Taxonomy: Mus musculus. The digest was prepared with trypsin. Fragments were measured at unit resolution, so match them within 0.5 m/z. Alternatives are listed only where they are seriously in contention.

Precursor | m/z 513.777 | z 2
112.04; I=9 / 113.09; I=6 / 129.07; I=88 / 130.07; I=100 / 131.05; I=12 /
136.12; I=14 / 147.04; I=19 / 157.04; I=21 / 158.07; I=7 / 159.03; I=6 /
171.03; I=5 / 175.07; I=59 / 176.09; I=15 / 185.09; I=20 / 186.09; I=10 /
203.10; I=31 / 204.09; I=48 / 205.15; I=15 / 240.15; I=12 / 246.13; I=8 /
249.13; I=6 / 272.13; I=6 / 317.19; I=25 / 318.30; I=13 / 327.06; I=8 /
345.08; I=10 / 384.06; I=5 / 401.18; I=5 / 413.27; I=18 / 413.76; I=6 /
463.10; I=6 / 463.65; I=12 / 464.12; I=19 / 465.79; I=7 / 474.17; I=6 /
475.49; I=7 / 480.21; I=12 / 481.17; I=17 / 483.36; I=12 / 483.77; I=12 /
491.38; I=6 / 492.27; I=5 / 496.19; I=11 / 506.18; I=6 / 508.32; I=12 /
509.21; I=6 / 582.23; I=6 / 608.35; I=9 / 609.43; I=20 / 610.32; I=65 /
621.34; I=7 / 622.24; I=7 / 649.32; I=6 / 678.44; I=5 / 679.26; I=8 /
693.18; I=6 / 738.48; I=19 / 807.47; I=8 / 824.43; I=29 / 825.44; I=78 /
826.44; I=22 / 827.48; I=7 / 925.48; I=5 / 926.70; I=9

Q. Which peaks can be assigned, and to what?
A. 147.04 is y1, 204.09 is y2, 317.19 is y3, 480.21 is y4, 608.35 is y5, 824.43 is y7, 925.48 is y8, 203.10 is b2, 129.07 is y1-H2O, 130.07 is y1-NH3, 807.47 is y7-NH3, 185.09 is b2-H2O, 272.13 is b3-H2O, 401.18 is b4-H2O, 693.18 is b6-NH3, 175.07 is a2, 136.12 is imm Y

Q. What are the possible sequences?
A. TTSEKYLGK
ID confidence: 0.99